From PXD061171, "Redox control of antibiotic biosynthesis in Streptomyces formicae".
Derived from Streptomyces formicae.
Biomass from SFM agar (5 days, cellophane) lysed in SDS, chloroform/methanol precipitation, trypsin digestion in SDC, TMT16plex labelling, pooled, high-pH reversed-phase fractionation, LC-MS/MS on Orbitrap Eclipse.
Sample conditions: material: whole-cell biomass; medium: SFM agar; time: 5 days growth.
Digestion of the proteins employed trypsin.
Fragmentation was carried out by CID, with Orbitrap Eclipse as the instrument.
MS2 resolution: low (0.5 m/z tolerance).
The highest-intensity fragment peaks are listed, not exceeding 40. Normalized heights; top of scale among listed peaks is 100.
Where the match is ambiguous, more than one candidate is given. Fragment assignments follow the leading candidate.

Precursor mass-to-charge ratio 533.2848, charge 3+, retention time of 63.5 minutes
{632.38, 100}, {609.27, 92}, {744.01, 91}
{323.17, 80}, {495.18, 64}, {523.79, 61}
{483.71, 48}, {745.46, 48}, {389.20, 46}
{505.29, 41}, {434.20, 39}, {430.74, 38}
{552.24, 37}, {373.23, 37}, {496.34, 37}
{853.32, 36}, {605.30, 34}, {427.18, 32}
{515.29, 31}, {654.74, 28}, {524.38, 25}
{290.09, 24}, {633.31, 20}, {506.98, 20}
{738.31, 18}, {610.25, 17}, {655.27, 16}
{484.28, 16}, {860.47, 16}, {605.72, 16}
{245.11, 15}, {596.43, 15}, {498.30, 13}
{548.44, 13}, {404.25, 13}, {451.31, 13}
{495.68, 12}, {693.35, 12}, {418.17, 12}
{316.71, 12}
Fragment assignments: y2 at 290.09 | y3 at 389.20 | y4 at 552.24 | y5 at 609.27 | y6 at 738.31 | y7 at 853.32 | y7^2 at 427.18 | y8^2 at 483.71 | b1 at 434.20 | b3 at 632.38 | b3^2 at 316.71 | b4 at 745.46 | b5 at 860.47 | b5^2 at 430.74 | b6^2 at 495.18 | b7^2 at 523.79 | b8^2 at 605.30 | b9^2 at 654.74 | y7-H2O^2 at 418.17 | b8-H2O^2 at 596.43 | a2 at 505.29 | y5 M+1 at 610.25 | b3 M+1 at 633.31
Matches:
- (+304.21)-EVVLDEGYVDR: 99%
Mods: a TMTpro tag on the N-terminus
Chemical formula: C64[13C]7H113N15[15N]2O24
Calculated monoisotopic mass: 1596.8320 Da
Share of listed intensity explained: 66%
Protein: Fumarate hydratase class II (fumC, A0A291QF94)
Taxon: Streptomyces formicae